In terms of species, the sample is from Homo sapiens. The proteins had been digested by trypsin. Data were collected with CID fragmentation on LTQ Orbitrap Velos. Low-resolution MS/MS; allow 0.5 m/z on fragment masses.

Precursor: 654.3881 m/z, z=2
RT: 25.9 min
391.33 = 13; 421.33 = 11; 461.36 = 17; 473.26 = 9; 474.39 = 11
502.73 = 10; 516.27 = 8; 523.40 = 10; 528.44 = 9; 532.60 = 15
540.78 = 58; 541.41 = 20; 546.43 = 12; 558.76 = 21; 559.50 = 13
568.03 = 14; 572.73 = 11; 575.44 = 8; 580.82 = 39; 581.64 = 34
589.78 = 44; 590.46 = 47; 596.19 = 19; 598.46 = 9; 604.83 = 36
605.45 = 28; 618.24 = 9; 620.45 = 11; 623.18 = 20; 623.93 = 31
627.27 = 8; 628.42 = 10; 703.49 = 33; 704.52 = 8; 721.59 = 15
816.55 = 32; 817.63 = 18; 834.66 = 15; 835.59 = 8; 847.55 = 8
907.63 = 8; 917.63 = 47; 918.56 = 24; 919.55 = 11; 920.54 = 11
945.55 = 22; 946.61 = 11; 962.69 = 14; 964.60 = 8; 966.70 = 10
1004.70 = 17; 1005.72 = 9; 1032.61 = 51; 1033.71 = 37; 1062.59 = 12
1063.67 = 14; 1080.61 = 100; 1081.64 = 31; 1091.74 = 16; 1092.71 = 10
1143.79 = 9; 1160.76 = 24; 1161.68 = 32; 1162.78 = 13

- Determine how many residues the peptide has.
  The peptide has 11 residues.

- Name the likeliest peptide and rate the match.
  VKYTLNKNSLK (99%)

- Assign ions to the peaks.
  461.36 → y4
703.49 → y6
816.55 → y7
917.63 → y8
1080.61 → y9
540.78 → y9 2+
604.83 → y10 2+
391.33 → b3
605.45 → b5
847.55 → b7
1161.68 → b10
1063.67 → y9-NH3
474.39 → b4-H2O
1143.79 → b10-H2O
704.52 → y6 iso1
817.63 → y7 iso1
918.56 → y8 iso1
1081.64 → y9 iso1
1162.78 → b10 iso1

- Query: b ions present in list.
  b3, b5, b7 and b10.